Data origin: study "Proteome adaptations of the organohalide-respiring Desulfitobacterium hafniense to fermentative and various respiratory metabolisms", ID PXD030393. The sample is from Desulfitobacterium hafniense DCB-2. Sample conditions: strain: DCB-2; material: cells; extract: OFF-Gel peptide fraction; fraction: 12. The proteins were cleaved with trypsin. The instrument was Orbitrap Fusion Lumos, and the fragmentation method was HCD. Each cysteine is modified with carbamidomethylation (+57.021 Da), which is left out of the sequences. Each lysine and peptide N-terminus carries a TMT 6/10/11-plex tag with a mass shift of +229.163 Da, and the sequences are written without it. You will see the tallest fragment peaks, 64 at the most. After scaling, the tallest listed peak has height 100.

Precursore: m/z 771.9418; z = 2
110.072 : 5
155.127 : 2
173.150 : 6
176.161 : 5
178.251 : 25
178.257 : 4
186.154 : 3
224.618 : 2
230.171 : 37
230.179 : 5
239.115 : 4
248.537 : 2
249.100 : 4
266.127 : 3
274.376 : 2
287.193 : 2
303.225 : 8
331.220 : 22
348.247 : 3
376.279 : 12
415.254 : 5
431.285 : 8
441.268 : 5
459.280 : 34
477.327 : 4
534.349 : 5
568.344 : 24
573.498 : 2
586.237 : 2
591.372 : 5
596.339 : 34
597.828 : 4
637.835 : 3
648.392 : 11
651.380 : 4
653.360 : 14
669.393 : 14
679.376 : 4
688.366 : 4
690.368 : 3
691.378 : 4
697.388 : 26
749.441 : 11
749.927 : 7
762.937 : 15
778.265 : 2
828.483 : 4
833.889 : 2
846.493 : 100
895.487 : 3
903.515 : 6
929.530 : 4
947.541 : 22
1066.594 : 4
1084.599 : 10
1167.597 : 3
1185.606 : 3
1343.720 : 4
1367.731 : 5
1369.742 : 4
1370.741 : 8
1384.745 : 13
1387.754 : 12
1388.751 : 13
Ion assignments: 376.279 [y1 +K], 477.327 [y2 +T], 534.349 [y3 +G], 591.372 [y4 +G], 648.392 [y5 +G], 749.441 [y6 +T], 846.493 [y7 +P], 947.541 [y8 +T], 1084.599 [y9 +H], 331.220 [b1 +T], 459.280 [b2 +Q], 596.339 [b3 +H], 697.388 [b4 +T], 895.487 [b6 +PT], 1167.597 [b10], 828.483 [y7-H2O], 929.530 [y8-H2O], 1066.594 [y9-H2O], 597.828 [y10-H2O++], 441.268 [b2-H2O], 679.376 [b4-H2O], 303.225 [a1], 431.285 [a2], 568.344 [a3], 669.393 [a4], 762.937 [parent-H2O++], 239.115 [internal HT], 266.127 [internal QH], 110.072 [imm. H], 230.171 [whole tag]
Matches:
  TQHTPTGGGTK, probability 0.99
Formula: C60[13C]8H113N17[15N]2O21
Theoretical neutral mass: 1541.8567 Da
Mass error: +8.0 ppm
Share of listed intensity explained: 70%
Protein match: Catalase-peroxidase (katG, Q24YU1)
Species: Desulfitobacterium hafniense
Specificity: one end was not made by the enzyme